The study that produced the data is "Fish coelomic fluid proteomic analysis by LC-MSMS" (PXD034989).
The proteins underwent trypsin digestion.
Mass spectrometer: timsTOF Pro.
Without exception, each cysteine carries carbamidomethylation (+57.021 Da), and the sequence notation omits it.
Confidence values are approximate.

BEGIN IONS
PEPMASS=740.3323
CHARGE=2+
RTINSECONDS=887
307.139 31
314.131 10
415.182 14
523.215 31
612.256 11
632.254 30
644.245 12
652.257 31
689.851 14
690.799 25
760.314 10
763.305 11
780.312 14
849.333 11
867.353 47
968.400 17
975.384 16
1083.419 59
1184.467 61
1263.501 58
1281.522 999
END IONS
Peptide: VVPTDTSQETDCK
Match confidence: 0.99
Chemical formula: C59H98N16O26S
Error: -3.9 ppm
Intensity explained: 95%
Bond coverage: 10 of 12
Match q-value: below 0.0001
Precursor neutral mass: 1478.650 Da
Residues the ladder does not order: T10-D11, C12-K13
Annotation:
* 1281.522 = y11
* 1184.467 = y10
* 1083.419 = y9
* 1263.501 = y11-H2O
* 867.353 = y7
* 523.215 = y4
* 652.257 = y5
* 307.139 = y2
* 632.254 = y11-H2O²⁺
* 690.799 = y12²⁺
* 968.400 = y8
* 780.312 = y6
* 415.182 = PTDT internal
* 849.333 = y7-H2O
* 314.131 = PTD internal